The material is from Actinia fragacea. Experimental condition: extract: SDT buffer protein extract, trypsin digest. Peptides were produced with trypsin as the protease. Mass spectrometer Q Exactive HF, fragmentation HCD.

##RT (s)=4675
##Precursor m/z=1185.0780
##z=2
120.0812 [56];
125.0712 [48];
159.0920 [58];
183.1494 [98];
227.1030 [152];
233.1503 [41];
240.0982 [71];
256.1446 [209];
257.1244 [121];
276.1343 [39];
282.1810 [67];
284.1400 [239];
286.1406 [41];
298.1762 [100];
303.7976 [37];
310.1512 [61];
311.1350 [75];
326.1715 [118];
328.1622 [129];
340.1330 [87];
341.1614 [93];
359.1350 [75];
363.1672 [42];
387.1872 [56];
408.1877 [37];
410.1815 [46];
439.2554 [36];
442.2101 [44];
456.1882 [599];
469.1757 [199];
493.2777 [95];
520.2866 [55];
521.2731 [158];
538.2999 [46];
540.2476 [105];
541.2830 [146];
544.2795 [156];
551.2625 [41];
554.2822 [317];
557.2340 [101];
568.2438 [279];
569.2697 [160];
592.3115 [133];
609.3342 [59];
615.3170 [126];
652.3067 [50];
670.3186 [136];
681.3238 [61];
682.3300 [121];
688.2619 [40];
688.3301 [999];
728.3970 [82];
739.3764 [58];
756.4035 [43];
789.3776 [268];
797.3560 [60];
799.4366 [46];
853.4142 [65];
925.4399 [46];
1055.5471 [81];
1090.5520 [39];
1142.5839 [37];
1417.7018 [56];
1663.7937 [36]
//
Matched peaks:
y2: 233.1503
y6: 688.3301
y7: 789.3776
b2: 257.1244
b3: 328.1622
b5: 538.2999
b6: 609.3342
b7: 756.4035
b10: 1055.5471
b11: 1142.5839
b13: 1417.7018
y4-H2O: 387.1872
y6-H2O: 670.3186
b2-NH3: 240.0982
b3-H2O: 310.1512
b3-NH3: 311.1350
b4-NH3: 408.1877
b5-H2O: 520.2866
b5-NH3: 521.2731
b6-NH3: 592.3115
b7-NH3: 739.3764
b8-H2O: 853.4142
b9-NH3: 925.4399
b15-H2O: 1663.7937
PW-CO internal: 256.1446
FQ internal: 276.1343
API internal: 282.1810
PW internal: 284.1400
GDL internal: 286.1406
PWG internal: 341.1614
WGD internal: 359.1350
SFQ internal: 363.1672
TPWG internal: 442.2101
PWGD internal: 456.1882
FQYT internal: 540.2476
PIAFD internal: 544.2795
PWGDL internal: 569.2697
PIAFDA internal: 615.3170
Imm-F: 120.0812
Imm-W: 159.0920
Best hit: QQAPIAFDALSFQYTPWGDLT
Confidence: 99%
Modified residues: none | Elemental formula: C111H157N25O33 | Calculated mass: 2368.1376 Da | Mass error: +1.6 ppm | Backbone bonds with an ion: 11 of 20 | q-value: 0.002 | Observed mass: 2368.141 Da | Termini: one end was not made by the enzyme | Order taken from the database: P4-I5, D8-L10, F12-Q13, P16-D19, L20-T21